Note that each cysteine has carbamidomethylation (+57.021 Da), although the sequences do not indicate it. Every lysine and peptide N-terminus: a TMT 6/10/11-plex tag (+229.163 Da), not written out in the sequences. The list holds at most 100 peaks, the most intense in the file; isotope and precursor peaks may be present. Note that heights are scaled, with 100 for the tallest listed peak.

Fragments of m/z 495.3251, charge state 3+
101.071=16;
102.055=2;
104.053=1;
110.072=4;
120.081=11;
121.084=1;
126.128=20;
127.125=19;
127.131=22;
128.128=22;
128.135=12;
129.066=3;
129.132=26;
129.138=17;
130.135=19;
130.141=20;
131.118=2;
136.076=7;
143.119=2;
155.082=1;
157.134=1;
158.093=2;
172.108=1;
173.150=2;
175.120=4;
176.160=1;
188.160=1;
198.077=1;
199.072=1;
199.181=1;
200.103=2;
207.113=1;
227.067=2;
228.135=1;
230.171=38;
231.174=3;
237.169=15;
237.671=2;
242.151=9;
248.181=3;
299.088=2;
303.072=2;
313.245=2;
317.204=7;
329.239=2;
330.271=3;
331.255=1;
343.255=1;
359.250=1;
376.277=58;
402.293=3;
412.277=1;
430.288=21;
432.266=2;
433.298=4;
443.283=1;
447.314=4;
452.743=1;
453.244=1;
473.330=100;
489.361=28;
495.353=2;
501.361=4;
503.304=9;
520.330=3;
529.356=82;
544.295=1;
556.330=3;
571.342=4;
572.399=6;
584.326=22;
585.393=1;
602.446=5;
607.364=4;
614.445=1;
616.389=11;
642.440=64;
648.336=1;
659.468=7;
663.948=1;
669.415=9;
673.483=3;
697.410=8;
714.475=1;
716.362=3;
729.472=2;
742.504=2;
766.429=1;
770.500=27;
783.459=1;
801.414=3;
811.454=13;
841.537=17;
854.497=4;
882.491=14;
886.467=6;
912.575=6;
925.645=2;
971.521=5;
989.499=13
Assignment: SIVLQAAVPK
P(correct): 0.99
Modifications: only the fixed ones
Error: -0.3 ppm
Matched intensity: 71%
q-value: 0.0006
From protein: ADP-ribosylation factor-binding protein GGA3 (GGA3, Q9NZ52)
Organism: Homo sapiens
Stretches of unproven order: none
Ions assigned:
immonium Q: 101.071
reporter ion: 126.128
reporter ion: 127.125
reporter ion: 127.131
reporter ion: 128.128
reporter ion: 128.135
reporter ion: 129.132
reporter ion: 129.138
reporter ion: 130.135
reporter ion: 130.141
internal-QA-CO: 172.108
internal-QA: 200.103
tag ion: 230.171
tag ion 13C: 231.174
y2^2: 237.169
y2^2 13C: 237.671
internal-LQ: 242.151
b1: 317.204
y1-NH3: 359.250
y1: 376.277
a2: 402.293
b2-H2O: 412.277
b2: 430.288
y2: 473.330
a3: 501.361
b3: 529.356
y3: 572.399
a4: 614.445
b4: 642.440
y5: 714.475
a5: 742.504
b5: 770.500
b6: 841.537
b7: 912.575

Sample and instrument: Source organism: Homo sapiens. The sample: strain: iPSC line with NKX2-1 GFP and SFTPC tdTomato reporters; material: iPSC-derived alveolar epithelial type 2 cells; genotype: doxycycline-inducible KRAS G12D in AAVS1; extract: whole proteome; tmt mix: doxycycline vs vehicle. The proteins had been digested by trypsin. What were the spectra measured on? Q Exactive HF-X. Fragment m/z values are singly charged equivalents where a charge could be assigned, and as recorded otherwise.